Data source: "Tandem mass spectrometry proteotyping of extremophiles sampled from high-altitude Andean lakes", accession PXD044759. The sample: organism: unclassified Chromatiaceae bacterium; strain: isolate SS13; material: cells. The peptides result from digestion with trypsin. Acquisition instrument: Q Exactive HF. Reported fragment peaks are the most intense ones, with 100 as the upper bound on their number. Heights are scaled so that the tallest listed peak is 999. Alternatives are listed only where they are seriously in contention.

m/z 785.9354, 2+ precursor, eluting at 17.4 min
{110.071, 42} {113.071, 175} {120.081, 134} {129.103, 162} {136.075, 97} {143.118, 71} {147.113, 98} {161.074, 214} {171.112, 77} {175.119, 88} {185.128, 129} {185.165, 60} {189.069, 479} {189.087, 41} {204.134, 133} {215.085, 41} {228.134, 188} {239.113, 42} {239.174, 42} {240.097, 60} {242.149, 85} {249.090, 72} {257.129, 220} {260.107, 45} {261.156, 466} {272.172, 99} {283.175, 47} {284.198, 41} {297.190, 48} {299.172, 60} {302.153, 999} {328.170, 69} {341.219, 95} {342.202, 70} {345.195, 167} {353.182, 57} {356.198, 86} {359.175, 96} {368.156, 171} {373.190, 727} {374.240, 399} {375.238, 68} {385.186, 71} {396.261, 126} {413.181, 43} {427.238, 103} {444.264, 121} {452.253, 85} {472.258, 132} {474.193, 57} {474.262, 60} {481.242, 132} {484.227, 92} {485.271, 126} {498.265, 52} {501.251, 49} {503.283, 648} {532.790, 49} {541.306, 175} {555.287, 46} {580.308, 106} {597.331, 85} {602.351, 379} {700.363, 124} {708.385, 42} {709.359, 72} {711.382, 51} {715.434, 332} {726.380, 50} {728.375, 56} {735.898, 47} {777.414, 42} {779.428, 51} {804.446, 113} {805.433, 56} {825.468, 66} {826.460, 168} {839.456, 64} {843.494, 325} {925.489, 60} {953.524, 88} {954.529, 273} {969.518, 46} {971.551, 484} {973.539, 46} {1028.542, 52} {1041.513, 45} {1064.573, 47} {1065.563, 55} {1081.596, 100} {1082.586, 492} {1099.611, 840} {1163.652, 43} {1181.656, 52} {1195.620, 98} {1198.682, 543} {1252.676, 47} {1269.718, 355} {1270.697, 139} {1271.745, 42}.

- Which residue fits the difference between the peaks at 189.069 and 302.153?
  Observed difference: 113.084. Matching residue: leucine or isoleucine (L/I). Residue mass: 113.084.

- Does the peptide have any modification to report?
  None to report.

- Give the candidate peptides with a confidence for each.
  GMLAVQQQLVELGGK
Confidence: 99%

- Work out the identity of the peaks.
  y1-H2O at 129.103, internal AV-CO at 143.118, y1 at 147.113, a2 at 161.074, internal AV at 171.112, internal LA at 185.128, b2 at 189.069, y2 at 204.134, internal VQ at 228.134, internal QL at 242.149, y3 at 261.156, internal LAV at 284.198, internal AVQ at 299.172, b3 at 302.153, internal QLV at 341.219, internal LVE at 342.202, a4 at 345.195, b4 at 373.190, y4 at 374.240, a5 at 444.264, b5 at 472.258, y5-H2O at 485.271, internal QQQL at 498.265, y5 at 503.283, y10-H2O^2 at 541.306, y6 at 602.351, y7 at 715.434, b7 at 728.375, prec-NH3^2 at 777.414, y8-NH3 at 826.460, y8 at 843.494, y9-NH3 at 954.529, b9 at 969.518, y9 at 971.551, y10-H2O at 1081.596, y10-NH3 at 1082.586, y10 at 1099.611, y11-NH3 at 1181.656, y11 at 1198.682, y12 at 1269.718

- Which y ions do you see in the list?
  y1, y2, y3, y4, y5, y6, y7, y8, y9, y10, y11 and y12.

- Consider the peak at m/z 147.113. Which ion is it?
  Assignment for m/z 147.113: y1, i.e. the last residue (K), charge 1+.

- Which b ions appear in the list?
  b2, b3, b4, b5, b7 and b9.

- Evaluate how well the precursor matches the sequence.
  Calc. m/z 785.9347, error +0.9 ppm.